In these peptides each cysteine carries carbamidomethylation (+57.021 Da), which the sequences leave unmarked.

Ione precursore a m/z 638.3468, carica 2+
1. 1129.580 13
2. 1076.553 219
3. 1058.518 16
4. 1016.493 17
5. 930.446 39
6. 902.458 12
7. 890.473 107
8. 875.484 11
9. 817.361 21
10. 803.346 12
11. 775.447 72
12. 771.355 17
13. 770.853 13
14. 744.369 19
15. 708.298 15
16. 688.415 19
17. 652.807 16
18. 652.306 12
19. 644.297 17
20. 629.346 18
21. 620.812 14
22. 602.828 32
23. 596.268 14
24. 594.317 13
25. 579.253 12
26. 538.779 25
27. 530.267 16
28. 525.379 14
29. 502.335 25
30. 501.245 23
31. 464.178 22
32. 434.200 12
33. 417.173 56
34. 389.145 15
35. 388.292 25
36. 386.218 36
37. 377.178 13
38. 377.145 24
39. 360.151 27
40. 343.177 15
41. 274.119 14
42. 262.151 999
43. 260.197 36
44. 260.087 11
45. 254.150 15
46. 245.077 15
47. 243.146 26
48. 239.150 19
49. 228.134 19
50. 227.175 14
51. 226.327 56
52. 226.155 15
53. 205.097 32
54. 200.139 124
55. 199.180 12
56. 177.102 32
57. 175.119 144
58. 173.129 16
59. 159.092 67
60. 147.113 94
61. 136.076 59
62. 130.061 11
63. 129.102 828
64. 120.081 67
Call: AKWDSWNKLK [99%]
Theoretical neutral mass: 1274.6772 Da; Precursor mass error: +1.5 ppm; Matched intensity: 47%; Cleavages seen: 9 of 9; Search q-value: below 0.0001; Observed mass: 1274.679 Da
Explained peaks: {"129.102": "y1-H2O", "147.113": "y1", "159.092": "imm W", "200.139": "b2", "260.197": "y2", "386.218": "b3", "388.292": "y3", "389.145": "internal WDS", "501.245": "b4", "502.335": "y4", "530.267": "y8-NH3++", "538.779": "y8++", "594.317": "y9-NH3++", "602.828": "y9++", "629.346": "precursor-H2O++", "688.415": "y5", "775.447": "y6", "890.473": "y7", "1016.493": "b8", "1076.553": "y8", "1129.580": "b9"}

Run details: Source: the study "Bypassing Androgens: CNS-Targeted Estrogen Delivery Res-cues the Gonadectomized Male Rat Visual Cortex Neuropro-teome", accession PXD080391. Source species: Rattus norvegicus. Visual cortex homogenized in 8 M urea, reduced, alkylated, trypsin digested, C18 cleanup; nanoLC on PepMap Neo C18 with Orbitrap Exploris 480, positive mode, DDA (90 min gradient) and DIA (60 min, variable 8 m/z windows). Experimental condition: strain: Brown Norway; material: visual cortex; treatment: orchiectomy. The digestion used trypsin. Acquisition instrument: Orbitrap Exploris 480.